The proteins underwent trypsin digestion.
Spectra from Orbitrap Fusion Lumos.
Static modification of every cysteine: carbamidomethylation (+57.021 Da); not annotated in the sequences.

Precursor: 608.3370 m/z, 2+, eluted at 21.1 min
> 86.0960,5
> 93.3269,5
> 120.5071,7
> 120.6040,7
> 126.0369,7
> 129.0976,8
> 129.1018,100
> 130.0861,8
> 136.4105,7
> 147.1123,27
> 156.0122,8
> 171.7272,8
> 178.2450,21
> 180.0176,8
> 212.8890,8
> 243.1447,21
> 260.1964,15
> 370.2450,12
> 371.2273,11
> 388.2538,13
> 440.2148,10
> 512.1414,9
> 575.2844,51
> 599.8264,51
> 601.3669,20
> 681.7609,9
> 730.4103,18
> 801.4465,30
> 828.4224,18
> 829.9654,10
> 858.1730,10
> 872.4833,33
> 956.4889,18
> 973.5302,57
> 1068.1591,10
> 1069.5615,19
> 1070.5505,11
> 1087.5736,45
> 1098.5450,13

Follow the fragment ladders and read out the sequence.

Precursor record: m/z 608.3370 | charge 2+ | neutral mass 1214.659 Da.

Take water plus a proton (19.018) as the start and read the y series from the C-terminus:
y1 147.1123: +128.0945 = K
y2 260.1964: +113.0841 = L/I
y3 388.2538: +128.0574 = Q
y5 601.3669: +213.1131 = possibly G + R, or N + V (order not shown)
y6 730.4103: +129.0434 = E
y7 801.4465: +71.0362 = A
y8 872.4833: +71.0368 = A
y9 973.5302: +101.0469 = T
y10 1087.5736: +114.0434 = N
The gap from the last y ion to the whole peptide (MH+) is 128.09, which corresponds to K

b series read N-terminus first; origin at a proton (1.007):
b2 243.1447: +242.1374 = possibly E + L/I, or K + N (order not shown)
b ion 828.4224: +585.2777 = residues not identified by this step
b ion 1069.5615: +241.1391 = possibly L/I + Q (order not shown)
Last b -> MH+ - H2O (whole peptide): 128.09 = K

From these steps alone: KNTAAE(213.1131 Da)QLK. L is written for L/I.

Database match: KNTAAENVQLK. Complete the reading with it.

213.1131 Da is NV, whose residues add up to 213.111.
Total: 1214.662 Da calculated, 1214.659 Da from the precursor.

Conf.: 0.99
Interpreted peaks:
- immonium L/I, 86.10
- y_1-H2O, 129.10
- y_1-NH3, 130.09
- y_1, 147.11
- b_2, 243.14
- y_2, 260.20
- y_3-H2O, 370.25
- y_3-NH3, 371.23
- y_3, 388.25
- prec-NH3++, 599.83
- y_5, 601.37
- y_6, 730.41
- y_7, 801.45
- b_8, 828.42
- y_8, 872.48
- y_9, 973.53
- b_10, 1069.56
- y_10-NH3, 1070.55
- y_10, 1087.57